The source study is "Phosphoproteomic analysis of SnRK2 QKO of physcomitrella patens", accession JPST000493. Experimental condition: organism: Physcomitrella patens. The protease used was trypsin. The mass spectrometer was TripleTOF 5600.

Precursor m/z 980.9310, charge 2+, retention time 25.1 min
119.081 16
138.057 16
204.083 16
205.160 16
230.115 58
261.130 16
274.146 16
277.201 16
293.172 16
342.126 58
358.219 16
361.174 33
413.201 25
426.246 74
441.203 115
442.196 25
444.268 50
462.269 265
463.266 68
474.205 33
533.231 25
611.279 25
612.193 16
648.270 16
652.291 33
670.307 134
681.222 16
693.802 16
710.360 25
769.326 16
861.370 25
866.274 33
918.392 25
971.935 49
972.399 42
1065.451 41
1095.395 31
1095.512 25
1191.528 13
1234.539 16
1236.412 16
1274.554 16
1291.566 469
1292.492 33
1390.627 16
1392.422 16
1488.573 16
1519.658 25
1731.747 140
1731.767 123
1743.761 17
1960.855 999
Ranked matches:
* TQPDEVPEFGAAADGDADR, 99%
Elemental formula: C81H121N23O34; Monoisotopic mass: 1959.8446 Da; Error: +1.4 ppm; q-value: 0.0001; Neutral mass: 1959.847 Da; Order not shown by the fragments: T1-Q2, P3-D4, P7-E8, G15-R19
Peak annotations: b2 (230.115), b4 (442.196), y5 (533.231), y6 (648.270), b6-H2O (652.291), b6 (670.307), y9 (861.370), y10 (918.392), p-H2O++ (971.935), p-NH3++ (972.399), y11 (1065.451), y13-NH3 (1274.554), y13 (1291.566), y14 (1390.627), y15 (1519.658), y17 (1731.747), p (1960.855)